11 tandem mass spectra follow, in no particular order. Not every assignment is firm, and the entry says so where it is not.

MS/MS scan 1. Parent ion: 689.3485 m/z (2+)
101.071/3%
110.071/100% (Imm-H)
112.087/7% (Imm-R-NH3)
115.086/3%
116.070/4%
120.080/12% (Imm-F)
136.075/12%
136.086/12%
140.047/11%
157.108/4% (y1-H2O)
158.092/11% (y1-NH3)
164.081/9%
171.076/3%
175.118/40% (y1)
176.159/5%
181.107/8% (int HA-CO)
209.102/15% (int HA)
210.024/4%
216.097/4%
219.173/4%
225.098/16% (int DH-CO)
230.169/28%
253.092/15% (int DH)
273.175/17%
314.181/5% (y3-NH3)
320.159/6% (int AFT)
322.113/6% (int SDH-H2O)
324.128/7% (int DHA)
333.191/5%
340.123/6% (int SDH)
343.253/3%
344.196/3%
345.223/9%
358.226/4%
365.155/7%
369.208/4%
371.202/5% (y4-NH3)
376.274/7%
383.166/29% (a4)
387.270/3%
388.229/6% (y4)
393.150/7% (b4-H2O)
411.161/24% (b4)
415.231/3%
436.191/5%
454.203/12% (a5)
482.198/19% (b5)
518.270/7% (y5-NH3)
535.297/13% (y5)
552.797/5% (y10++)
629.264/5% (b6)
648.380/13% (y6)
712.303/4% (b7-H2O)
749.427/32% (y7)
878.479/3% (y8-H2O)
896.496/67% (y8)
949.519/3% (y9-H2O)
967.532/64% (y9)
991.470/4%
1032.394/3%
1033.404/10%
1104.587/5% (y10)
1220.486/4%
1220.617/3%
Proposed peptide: ASDHAFTIFGGVR [99%]

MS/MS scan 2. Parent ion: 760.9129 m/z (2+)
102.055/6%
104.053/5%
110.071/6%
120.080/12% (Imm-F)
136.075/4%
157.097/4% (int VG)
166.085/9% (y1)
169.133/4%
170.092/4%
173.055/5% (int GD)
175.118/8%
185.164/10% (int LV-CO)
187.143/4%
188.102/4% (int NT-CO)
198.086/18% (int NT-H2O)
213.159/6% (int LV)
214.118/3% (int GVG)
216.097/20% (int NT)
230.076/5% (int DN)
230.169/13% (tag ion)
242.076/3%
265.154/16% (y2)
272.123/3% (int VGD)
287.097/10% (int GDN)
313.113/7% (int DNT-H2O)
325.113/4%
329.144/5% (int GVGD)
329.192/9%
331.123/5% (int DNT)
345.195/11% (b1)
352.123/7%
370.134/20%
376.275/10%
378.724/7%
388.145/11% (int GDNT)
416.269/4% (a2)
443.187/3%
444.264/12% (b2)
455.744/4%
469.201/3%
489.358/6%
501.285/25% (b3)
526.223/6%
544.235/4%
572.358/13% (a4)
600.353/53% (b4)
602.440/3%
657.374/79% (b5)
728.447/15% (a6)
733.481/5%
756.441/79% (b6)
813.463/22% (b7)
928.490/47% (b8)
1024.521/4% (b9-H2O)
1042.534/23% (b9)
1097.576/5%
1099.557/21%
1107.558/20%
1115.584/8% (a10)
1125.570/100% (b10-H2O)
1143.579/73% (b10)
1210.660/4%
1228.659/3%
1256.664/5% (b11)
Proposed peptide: [TMT6plex]-DVGVGVGDNTLVF [99%]

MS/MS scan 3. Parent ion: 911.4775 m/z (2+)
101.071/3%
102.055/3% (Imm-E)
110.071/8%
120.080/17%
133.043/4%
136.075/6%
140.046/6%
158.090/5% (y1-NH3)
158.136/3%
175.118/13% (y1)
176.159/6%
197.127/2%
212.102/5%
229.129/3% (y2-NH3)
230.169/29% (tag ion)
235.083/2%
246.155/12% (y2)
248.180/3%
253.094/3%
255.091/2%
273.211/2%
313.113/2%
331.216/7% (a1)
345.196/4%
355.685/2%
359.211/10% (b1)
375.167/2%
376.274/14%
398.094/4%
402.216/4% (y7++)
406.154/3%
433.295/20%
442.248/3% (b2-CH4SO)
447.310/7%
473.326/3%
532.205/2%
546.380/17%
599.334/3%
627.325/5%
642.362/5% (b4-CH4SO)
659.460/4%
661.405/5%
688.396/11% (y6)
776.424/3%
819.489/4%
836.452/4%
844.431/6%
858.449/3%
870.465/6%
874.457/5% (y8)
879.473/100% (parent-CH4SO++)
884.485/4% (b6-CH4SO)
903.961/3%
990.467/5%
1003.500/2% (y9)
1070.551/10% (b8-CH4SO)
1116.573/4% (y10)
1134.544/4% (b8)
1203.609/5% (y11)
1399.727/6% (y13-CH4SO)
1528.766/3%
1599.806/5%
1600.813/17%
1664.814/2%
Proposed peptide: [TMT6plex]-EM[Oxidation]LSLEADLLSEAR [99%]

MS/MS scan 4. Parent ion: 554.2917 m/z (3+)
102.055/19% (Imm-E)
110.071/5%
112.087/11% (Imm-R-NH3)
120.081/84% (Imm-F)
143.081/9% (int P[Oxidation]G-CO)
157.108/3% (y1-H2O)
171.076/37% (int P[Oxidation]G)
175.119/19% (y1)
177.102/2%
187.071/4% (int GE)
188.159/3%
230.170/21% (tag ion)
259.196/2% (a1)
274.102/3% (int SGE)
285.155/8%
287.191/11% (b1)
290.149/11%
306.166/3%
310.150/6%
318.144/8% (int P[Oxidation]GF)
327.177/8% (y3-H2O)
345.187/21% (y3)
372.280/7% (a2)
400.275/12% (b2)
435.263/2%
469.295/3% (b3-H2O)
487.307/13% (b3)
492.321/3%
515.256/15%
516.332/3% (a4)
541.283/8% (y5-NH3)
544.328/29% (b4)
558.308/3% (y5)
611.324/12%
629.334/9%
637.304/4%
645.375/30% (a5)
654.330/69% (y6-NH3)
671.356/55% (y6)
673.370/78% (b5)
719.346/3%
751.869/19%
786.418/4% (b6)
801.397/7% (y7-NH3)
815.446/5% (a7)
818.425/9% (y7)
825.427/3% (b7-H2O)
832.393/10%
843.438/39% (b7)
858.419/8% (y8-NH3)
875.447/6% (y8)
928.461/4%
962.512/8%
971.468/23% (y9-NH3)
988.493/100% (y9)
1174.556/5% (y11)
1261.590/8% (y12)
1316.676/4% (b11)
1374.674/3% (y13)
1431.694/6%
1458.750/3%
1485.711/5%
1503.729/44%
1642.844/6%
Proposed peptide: [TMT6plex]-GLSGEP[Oxidation]GFP[Oxidation]GRP[Oxidation]GR [75%]; alternatively none of these [25%]

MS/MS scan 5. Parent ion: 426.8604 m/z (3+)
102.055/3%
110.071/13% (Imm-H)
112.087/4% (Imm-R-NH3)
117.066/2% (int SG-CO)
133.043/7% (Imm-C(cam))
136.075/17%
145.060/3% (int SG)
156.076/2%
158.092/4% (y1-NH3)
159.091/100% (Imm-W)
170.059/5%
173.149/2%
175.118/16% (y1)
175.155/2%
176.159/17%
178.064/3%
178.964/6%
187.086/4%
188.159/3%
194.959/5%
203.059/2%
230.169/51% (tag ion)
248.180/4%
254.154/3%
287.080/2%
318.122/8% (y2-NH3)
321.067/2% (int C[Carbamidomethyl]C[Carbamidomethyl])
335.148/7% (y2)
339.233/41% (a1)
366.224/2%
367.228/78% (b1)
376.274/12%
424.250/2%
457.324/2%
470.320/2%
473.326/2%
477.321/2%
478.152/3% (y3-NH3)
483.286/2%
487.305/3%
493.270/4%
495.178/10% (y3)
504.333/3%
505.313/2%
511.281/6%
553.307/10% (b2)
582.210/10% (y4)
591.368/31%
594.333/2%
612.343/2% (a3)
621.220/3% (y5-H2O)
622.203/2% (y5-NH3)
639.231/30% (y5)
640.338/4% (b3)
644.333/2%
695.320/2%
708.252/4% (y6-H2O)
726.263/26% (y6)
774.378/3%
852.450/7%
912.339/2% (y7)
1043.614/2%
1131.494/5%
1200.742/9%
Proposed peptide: [TMT6plex]-HWSGSC[Carbamidomethyl]C[Carbamidomethyl]R [99%]

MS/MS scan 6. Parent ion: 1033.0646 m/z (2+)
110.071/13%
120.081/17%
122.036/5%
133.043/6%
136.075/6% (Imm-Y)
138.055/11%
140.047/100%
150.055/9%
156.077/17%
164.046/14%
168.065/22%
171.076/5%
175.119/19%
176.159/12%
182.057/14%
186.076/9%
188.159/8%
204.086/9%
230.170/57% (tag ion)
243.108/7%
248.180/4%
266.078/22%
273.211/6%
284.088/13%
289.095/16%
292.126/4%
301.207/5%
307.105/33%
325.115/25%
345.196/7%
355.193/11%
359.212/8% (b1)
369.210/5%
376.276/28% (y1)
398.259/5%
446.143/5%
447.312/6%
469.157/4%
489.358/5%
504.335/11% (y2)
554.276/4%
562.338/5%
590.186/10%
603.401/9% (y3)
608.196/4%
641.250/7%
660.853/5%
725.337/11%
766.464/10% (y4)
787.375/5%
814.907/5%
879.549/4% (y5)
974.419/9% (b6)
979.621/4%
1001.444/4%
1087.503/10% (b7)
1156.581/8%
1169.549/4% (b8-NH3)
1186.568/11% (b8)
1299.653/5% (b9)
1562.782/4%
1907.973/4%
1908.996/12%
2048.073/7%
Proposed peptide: [TMT6plex]-ENEN[Deamidated]QELVIYVQK[TMT6plex] [35%]; alternatively [TMT6plex]-ENENQ[Deamidated]ELVIYVQK[TMT6plex] [35%]; alternatively [TMT6plex]-EN[Deamidated]ENQELVIYVQK[TMT6plex] [25%]
Positional isomers that this scan does not fully resolve.

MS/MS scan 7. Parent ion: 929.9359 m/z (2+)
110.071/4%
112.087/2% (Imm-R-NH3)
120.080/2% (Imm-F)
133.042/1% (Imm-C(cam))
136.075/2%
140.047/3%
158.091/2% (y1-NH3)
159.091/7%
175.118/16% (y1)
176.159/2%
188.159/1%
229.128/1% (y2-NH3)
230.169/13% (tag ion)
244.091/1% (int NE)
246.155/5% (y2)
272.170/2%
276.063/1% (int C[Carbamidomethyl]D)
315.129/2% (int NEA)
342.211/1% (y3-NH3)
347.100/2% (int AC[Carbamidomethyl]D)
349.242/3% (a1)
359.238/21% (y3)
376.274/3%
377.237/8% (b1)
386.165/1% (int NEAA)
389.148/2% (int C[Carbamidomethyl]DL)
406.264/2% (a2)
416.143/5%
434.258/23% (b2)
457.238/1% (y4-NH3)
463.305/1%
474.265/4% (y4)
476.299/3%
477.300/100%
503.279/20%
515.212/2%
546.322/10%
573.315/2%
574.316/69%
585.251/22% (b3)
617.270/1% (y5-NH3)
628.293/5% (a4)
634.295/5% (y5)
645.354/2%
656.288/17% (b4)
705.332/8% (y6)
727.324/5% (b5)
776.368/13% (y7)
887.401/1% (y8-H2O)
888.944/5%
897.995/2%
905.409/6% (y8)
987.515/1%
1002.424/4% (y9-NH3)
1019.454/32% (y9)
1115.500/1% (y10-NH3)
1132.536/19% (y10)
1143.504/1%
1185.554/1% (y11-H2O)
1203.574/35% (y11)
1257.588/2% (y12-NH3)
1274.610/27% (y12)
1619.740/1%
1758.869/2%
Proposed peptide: [TMT6plex]-FGC[Trioxidation]AAINEAAC[Carbamidomethyl]DLAR [90%]

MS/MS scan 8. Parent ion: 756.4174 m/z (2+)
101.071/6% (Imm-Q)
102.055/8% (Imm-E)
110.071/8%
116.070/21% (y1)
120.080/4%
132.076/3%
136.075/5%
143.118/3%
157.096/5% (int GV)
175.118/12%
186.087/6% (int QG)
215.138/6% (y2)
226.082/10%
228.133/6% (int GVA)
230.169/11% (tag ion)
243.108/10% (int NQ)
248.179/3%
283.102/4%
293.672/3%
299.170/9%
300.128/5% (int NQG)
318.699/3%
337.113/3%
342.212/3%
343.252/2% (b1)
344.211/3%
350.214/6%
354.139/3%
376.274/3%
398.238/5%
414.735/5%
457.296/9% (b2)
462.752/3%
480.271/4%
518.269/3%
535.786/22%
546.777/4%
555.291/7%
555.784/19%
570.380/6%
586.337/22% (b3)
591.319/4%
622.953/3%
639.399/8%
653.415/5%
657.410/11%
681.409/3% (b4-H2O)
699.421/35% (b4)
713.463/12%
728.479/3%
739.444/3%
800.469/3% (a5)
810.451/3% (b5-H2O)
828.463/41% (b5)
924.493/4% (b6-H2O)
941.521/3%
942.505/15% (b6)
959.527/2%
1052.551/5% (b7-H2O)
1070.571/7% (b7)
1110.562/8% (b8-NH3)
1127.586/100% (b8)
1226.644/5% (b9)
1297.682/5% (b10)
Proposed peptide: [TMT6plex]-INELENQGVAVP [99%]

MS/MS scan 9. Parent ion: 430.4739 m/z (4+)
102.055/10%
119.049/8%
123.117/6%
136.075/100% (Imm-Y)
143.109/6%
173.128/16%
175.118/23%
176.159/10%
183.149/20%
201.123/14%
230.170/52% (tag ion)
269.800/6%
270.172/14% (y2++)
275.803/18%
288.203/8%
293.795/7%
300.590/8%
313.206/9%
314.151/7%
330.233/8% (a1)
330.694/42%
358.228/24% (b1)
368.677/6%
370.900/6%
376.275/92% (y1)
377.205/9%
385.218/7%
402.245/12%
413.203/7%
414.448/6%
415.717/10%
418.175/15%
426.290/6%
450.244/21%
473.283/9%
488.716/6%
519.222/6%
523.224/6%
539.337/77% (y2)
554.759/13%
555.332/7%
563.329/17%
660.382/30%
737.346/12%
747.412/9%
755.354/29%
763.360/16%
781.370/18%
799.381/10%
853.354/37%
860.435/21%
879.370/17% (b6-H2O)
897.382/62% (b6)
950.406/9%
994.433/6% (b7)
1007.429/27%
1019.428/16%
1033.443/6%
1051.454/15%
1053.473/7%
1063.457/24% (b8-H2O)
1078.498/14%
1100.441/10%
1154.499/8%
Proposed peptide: [TMT6plex]-QVGTEDPSVYK[TMT6plex] and a calcium ion in place of two protons (+37.947 Da), position not fixed by the fragments [90%]

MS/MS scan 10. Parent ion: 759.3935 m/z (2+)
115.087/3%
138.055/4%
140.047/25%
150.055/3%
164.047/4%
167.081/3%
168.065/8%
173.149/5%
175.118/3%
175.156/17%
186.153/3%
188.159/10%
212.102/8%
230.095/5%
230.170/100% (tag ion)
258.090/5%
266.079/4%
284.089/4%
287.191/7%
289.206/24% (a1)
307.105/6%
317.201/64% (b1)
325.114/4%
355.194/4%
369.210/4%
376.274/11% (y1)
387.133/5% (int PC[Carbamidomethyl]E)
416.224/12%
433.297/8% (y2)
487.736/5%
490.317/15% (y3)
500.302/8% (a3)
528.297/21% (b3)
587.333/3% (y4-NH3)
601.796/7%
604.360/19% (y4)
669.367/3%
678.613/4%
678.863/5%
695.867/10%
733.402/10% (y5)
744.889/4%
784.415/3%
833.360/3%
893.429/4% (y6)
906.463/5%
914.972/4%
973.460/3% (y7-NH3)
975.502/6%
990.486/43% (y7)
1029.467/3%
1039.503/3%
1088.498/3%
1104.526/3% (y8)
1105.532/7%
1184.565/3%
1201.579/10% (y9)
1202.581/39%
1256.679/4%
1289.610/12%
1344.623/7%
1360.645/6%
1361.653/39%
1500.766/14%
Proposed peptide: [TMT6plex]-SPNPC[Carbamidomethyl]ENGGK[TMT6plex] [99%]

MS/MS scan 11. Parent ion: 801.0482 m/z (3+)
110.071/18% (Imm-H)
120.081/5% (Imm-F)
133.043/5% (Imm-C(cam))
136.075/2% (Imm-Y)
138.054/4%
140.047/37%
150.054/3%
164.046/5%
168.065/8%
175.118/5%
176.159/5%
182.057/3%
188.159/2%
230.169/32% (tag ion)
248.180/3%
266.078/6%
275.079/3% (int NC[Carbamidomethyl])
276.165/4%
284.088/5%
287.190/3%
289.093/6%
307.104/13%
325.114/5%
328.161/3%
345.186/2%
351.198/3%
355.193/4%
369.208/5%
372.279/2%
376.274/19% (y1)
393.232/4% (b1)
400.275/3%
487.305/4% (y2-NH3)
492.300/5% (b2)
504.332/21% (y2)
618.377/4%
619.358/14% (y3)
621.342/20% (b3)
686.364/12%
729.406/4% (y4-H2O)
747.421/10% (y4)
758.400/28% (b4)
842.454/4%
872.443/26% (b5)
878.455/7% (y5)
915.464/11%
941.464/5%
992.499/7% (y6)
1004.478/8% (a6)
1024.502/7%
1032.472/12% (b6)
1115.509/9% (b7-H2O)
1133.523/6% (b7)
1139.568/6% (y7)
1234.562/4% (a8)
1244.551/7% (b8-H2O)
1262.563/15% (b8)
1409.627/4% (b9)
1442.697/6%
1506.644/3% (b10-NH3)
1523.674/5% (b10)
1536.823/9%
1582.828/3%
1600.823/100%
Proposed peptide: [TMT6plex]-YVEHNC[Carbamidomethyl]TEFNMQN[Deamidated]QK[TMT6plex] [90%]; alternatively [TMT6plex]-YVEHNC[Carbamidomethyl]TEFNMQ[Deamidated]NQK[TMT6plex] [10%]
Positional isomers that this scan does not fully resolve.

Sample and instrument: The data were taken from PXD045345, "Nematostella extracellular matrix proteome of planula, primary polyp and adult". Biological source: Nematostella vectensis. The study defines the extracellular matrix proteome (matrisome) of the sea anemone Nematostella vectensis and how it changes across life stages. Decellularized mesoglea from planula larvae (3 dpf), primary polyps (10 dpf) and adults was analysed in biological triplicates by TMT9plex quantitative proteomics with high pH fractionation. Protein digestion was performed with trypsin. The data come from Q Exactive.